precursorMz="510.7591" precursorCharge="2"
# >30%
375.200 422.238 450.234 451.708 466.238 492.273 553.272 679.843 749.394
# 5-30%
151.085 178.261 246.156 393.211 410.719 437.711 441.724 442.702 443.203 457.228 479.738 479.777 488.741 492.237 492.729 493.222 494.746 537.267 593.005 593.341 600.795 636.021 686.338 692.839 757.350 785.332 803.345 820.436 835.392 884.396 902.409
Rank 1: EAAPVSGYRA
How sure: 99%
Monoisotopic mass: 1019.5036 Da | Mass error: +0.0 ppm | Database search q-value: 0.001 | Organism: Homo sapiens | Neutral mass: 1019.504 Da | Order taken from the database: E1-A2, P4-V5, G7-Y8, R9-A10
Fragment ions:
y2: 246.16
y7(2+): 375.20
y8(2+): 410.72
b5-H2O: 450.23
b9-H2O(2+): 457.23
y4: 466.24
b6-H2O: 537.27
y5: 553.27
y7: 749.39
b8-H2O: 757.35
y8: 820.44

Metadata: Sampled organism(s): Homo sapiens. The peptides were measured without protease digestion. The spectra come from Orbitrap Fusion Lumos, and fragmentation was by CID.